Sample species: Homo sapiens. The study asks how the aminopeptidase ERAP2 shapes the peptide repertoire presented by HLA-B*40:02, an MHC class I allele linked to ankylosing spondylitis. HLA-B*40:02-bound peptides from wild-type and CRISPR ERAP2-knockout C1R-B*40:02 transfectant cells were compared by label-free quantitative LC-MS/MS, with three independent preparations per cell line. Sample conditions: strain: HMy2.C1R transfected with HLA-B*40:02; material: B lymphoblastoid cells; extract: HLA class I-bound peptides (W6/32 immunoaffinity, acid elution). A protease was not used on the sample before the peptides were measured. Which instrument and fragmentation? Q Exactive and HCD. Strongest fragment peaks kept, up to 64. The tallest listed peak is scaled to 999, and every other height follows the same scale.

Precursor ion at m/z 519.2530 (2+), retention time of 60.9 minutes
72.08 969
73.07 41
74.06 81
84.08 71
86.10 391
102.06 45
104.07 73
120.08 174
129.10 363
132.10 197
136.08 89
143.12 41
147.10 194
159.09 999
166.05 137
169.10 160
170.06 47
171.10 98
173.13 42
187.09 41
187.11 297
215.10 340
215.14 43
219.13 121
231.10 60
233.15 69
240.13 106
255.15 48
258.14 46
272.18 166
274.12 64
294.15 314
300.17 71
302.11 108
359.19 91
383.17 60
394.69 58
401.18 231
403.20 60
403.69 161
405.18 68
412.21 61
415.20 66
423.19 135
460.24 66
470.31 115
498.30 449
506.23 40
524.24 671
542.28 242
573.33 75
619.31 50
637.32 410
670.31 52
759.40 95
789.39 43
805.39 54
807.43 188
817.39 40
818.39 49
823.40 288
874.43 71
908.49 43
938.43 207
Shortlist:
* VDWLTEKM[+15.9949] - near certain, 99%
PTMs: oxidation on M8 | Formula: C46H72N10O15S | Calculated monoisotopic mass: 1036.4899 Da | Precursor error: +1.5 ppm | Intensity explained: 70% | Bond coverage: 7 of 7 | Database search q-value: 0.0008 | Precursor neutral mass: 1036.491 Da
Fragment ions: Imm-V 72.08; Imm-T 74.06; Imm-K-NH3 84.08; Imm-L/I 86.10; Imm-E 102.06; Imm-W 159.09; y(1) 166.05; a(2) 187.11; b(2) 215.10; internal TE 231.10; internal EK-H2O 240.13; internal EK 258.14; internal WL-CO 272.18; internal DW-CO 274.12; y(2) 294.15; internal WL 300.17; internal DW 302.11; y(3)-CH4SO 359.19; b(3)-H2O 383.17; b(3) 401.18; y(6)-H2O^2 403.20; y(6)-NH3^2 403.69; y(3)-H2O 405.18; y(6)^2 412.21; internal DWL 415.20; y(3) 423.19; y(4)-CH4SO 460.24; y(4)-H2O 506.23; y(4) 524.24; y(5)-CH4SO 573.33; y(5)-H2O 619.31; y(5) 637.32; y(6)-CH4SO 759.40; y(6)-H2O 805.39; y(6) 823.40; y(7)-CH4SO 874.43; y(7) 938.43